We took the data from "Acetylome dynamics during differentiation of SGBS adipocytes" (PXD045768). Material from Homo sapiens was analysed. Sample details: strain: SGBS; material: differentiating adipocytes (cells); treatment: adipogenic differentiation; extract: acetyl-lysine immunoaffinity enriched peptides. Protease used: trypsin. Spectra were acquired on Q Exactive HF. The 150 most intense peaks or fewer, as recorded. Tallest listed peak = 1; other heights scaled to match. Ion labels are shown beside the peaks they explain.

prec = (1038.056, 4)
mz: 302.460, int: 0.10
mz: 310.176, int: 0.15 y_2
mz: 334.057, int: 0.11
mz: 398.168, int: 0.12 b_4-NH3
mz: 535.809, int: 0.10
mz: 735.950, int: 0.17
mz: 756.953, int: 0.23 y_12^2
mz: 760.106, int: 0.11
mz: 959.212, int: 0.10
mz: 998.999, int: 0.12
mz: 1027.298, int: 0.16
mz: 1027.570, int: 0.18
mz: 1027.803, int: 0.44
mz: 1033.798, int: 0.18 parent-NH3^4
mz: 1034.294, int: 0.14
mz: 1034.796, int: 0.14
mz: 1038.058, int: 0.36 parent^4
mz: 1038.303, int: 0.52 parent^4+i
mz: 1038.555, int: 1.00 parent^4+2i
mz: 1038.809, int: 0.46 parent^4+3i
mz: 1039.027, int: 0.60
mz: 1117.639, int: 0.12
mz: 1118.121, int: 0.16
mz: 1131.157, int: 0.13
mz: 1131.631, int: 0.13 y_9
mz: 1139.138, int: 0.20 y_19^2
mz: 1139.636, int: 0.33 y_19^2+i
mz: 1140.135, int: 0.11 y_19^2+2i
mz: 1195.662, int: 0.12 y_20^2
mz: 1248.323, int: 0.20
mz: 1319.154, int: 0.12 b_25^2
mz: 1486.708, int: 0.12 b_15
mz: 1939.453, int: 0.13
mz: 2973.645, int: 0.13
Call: KDGNASGTTLLEALDC(cam)ILPPTRPTDK(carb)PLRLPLQDVYK
Confidence: 0.35
Runners-up: none of these 0.65
Precursor neutral mass: 4148.195 Da